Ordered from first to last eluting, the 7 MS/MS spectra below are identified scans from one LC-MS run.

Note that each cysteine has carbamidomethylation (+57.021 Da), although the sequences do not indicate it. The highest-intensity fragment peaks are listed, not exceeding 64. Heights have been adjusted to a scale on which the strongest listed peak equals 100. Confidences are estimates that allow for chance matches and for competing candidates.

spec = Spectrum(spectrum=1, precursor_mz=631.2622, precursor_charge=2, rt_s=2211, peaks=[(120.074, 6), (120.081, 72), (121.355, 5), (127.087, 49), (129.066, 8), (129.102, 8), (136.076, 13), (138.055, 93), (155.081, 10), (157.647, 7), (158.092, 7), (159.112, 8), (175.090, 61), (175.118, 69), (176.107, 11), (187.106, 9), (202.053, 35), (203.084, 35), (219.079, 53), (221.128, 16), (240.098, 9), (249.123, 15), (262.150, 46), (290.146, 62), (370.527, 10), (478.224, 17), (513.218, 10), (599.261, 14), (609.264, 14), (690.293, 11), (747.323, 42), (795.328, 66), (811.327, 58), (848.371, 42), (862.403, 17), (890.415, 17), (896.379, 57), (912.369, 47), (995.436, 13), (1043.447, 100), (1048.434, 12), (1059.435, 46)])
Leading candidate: AM[Oxidation]FTGEMSESR, probability 99%
Peaks accounted for:
imm F	120.081
b2-CH4SO	155.081
y1-NH3	158.092
y1	175.118
b2	219.079
y2	262.150
y4	478.224
y9-H2O²⁺	513.218
prec-CH4SO²⁺	599.261
y5	609.264
y7	795.328
y8	896.379
y9	1043.447

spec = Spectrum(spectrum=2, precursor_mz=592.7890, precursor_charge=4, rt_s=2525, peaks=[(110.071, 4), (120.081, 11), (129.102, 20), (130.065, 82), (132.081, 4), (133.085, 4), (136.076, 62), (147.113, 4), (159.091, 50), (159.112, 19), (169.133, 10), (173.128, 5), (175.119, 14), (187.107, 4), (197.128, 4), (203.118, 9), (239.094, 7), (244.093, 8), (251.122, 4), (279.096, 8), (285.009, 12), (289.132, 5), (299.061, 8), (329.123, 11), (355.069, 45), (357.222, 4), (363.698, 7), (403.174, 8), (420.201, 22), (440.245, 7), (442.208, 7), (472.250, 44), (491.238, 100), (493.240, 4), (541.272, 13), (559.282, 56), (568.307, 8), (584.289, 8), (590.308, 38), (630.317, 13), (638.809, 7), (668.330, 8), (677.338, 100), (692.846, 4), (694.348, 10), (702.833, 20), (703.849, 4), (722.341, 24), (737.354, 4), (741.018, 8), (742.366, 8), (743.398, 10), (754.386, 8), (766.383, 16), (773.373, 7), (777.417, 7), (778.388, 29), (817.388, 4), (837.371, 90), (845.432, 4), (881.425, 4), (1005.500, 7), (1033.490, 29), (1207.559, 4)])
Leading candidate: RTVDSYDPVKDQWTSVANMR, probability 99%
Peaks accounted for:
imm Y	136.076
imm W	159.091
internal-SV-CO	159.112
internal-PV-CO	169.133
y1	175.119
internal-SV	187.107
internal-PV	197.128
internal-DQ	244.093
internal-YD	279.096
y2-NH3	289.132
b3	357.222
y3-NH3	403.174
y3	420.201
b4	472.250
y4	491.238
b5-H2O	541.272
b5	559.282
internal-PVKDQ	568.307
y5	590.308
b11²⁺	638.809
y11²⁺	668.330
y6	677.338
a6	694.348
b12²⁺	702.833
b6	722.341
internal-PVKDQW	754.386
y13²⁺	766.383
y7	778.388
b7	837.371
a9	1005.500
b9	1033.490
y10	1207.559

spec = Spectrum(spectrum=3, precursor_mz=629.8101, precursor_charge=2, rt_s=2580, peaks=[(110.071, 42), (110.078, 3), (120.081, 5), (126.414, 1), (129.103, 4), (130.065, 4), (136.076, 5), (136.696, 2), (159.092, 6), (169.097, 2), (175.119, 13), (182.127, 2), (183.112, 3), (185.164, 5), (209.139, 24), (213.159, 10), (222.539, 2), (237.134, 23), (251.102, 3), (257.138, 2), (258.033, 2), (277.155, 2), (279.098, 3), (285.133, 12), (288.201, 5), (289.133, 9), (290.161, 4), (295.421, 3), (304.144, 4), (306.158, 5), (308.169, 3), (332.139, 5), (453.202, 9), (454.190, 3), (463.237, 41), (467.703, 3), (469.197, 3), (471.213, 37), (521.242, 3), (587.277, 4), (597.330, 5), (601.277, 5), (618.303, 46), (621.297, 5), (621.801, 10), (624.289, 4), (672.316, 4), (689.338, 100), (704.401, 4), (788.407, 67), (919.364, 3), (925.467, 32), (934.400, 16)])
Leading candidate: WFHVAPMNTR, probability 99%
Peaks accounted for:
imm H	110.071
imm F	120.081
imm W	159.092
internal-AP	169.097
y1	175.119
internal-HV-CO	209.139
internal-HV	237.134
internal-FH-CO	257.138
internal-FH	285.133
a2	306.158
internal-HVA	308.169
b3-H2O	453.202
y8²⁺	463.237
b3	471.213
y5-NH3	601.277
y5	618.303
prec-NH3²⁺	621.297
y6-NH3	672.316
y6	689.338
y7	788.407
y8	925.467

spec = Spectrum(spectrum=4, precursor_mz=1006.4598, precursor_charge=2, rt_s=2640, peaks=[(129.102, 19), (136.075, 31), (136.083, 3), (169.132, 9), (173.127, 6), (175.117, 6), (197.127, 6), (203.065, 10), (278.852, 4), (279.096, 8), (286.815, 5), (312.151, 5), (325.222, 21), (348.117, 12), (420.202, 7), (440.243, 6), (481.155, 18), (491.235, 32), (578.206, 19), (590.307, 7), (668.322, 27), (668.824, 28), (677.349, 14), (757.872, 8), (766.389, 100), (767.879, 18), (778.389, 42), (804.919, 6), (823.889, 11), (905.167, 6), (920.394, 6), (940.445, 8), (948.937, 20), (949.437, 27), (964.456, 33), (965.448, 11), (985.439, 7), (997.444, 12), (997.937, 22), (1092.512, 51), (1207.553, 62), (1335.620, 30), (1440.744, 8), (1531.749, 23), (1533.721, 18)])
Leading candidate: DSYDPVKDQWTSVANMR, probability 99%
Peaks accounted for:
imm Y	136.075
internal-PV-CO	169.132
y1	175.117
internal-PV	197.127
b2	203.065
internal-YD	279.096
internal-DPV	312.151
internal-PVK	325.222
b3-H2O	348.117
y3	420.202
b4	481.155
y4	491.235
b5	578.206
y5	590.307
y11²⁺	668.322
y11²⁺ isotope	668.824
y6	677.349
y13-NH3²⁺	757.872
y13²⁺	766.389
y7	778.389
y14²⁺	823.889
b8	920.394
y16-NH3²⁺	940.445
y16²⁺	948.937
y16²⁺ isotope	949.437
y8	964.456
prec-H2O²⁺	997.444
prec-NH3²⁺	997.937
y9	1092.512
y10	1207.553
y11	1335.620
y13	1531.749

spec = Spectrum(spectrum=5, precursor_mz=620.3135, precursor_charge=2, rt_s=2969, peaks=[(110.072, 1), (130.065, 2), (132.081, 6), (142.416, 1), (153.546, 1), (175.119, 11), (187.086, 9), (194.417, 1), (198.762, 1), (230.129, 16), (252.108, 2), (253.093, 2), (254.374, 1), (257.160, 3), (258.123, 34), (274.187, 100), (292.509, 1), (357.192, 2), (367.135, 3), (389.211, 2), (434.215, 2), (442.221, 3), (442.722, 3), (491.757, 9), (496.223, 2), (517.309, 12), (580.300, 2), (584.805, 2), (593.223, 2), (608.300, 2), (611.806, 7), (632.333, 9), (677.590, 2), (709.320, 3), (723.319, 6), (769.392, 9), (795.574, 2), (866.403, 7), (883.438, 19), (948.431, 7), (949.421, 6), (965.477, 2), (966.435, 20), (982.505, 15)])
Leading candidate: AWVNHDKDVR, probability 99%
Peaks accounted for:
imm H	110.072
y1	175.119
a2	230.129
internal-NH	252.108
internal-HD	253.093
y2-NH3	257.160
b2	258.123
y2	274.187
b3	357.192
internal-NHD	367.135
y3	389.211
y7²⁺	442.221
y7²⁺ isotope	442.722
y8²⁺	491.757
y4	517.309
a5	580.300
b5	608.300
prec-NH3²⁺	611.806
y5	632.333
b6	723.319
y6	769.392
y7-NH3	866.403
y7	883.438
b8-H2O	948.431
b8-NH3	949.421
y8-NH3	965.477
b8	966.435
y8	982.505

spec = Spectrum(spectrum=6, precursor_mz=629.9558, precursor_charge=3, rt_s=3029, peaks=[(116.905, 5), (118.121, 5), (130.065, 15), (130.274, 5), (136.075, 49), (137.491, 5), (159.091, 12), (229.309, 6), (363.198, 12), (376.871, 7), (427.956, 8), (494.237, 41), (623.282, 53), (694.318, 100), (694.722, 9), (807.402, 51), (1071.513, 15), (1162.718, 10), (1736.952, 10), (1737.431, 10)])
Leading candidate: NATTNEWTYIAEMSTR, probability 90%
Peaks accounted for:
imm Y	136.075
imm W	159.091
y3	363.198
y4	494.237
y5	623.282
y6	694.318
y7	807.402
y9	1071.513

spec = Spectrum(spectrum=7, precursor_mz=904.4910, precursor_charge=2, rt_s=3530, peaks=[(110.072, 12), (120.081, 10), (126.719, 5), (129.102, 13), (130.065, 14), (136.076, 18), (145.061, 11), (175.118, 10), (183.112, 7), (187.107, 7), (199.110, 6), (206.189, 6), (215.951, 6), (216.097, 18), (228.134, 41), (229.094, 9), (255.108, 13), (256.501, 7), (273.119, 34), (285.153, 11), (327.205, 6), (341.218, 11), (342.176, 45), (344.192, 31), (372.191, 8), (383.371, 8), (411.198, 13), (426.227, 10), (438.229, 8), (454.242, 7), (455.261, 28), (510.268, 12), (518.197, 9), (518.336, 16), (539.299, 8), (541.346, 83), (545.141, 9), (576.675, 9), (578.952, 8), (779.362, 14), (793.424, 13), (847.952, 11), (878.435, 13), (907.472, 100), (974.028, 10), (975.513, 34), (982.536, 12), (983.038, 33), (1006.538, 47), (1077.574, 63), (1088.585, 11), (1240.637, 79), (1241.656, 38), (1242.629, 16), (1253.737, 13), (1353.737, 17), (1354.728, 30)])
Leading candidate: LNNLLYAVGGHDGPLVR, probability 99%
Peaks accounted for:
imm H	110.072
imm Y	136.076
y1	175.118
b2	228.134
internal-NN	229.094
internal-AVGG	285.153
internal-NLL	341.218
b3	342.176
b4-NH3	438.229
y9²⁺	454.242
b4	455.261
y11²⁺	539.299
y5	541.346
y7	793.424
y16²⁺	847.952
y9	907.472
y10	1006.538
y11	1077.574
y12	1240.637
y13	1353.737

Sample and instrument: The sample was prepared from Homo sapiens. Precursor fragmentation: HCD.